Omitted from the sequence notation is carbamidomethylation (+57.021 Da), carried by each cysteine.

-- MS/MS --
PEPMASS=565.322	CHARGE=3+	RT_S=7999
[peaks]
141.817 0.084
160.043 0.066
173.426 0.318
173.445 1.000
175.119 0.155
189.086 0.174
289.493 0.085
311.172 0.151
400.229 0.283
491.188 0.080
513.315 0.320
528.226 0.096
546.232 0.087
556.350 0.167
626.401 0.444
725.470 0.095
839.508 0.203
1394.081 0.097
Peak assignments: 175.119 -> y1 +R, 400.229 -> y3 +PQ, 513.315 -> y4 +L, 626.401 -> y5 +I, 725.470 -> y6 +V, 839.508 -> y7 +N, 546.232 -> b5, 528.226 -> b5-H2O, 189.086 -> a2, 311.172 -> int PVN
Ranked matches:
#1 SESLEIPVNVILPQR, very strong
Elemental formula: C75H128N20O24 | Explained intensity: 51% | Bond coverage: 7 of 14 | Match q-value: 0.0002 | Protein match: Protein chibby homolog 2 (Cby2, Q32MG2) | Protein positions: 39-53 | Protein's organism: Mus musculus

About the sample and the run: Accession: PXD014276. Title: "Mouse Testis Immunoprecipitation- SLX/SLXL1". The sample under study is from Mus musculus. The sample: material: testis lysate; treatment: SLX/SLXL1 antibody immunoprecipitation. Digestion enzyme: trypsin. Fragmentation used: HCD.